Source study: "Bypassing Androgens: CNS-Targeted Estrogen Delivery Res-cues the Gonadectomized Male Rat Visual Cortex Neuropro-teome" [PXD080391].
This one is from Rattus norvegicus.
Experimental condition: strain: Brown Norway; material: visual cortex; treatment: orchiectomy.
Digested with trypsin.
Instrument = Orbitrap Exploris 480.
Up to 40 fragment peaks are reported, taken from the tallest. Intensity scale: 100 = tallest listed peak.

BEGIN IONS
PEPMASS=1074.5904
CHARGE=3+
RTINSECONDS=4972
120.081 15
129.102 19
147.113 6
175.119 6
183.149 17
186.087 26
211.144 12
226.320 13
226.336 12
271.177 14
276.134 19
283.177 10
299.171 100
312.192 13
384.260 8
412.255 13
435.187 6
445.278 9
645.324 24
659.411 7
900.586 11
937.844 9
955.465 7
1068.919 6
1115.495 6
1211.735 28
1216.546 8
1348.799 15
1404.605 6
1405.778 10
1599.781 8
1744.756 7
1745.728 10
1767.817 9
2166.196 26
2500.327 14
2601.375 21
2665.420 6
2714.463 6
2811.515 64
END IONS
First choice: QGLLPLTFADPSDYNKIHPVDKLTIQGLK (90%)
Error: -0.1 ppm; Explained intensity: 60%; Bonds covered: 10 of 28; Order taken from the database: Q1-G2, P5-D10, P11-I17, P19-D21, K22-L23, T24-I25, Q26-L28
Peak annotations: 147.113 is y1 | 445.278 is y4 | 659.411 is y6 | 900.586 is y8 | 1211.735 is y11 | 1348.799 is y12 | 2166.196 is y19 | 186.087 is b2 | 299.171 is b3 | 412.255 is b4 | 129.102 is y1-H2O | 271.177 is a3 | 384.260 is a4 | 1068.919 is prec-NH3^3 | 183.149 is LP-CO internal | 211.144 is LP internal | 312.192 is PLT internal | 435.187 is TFAD internal | 645.324 is PLTFAD internal | 120.081 is F immonium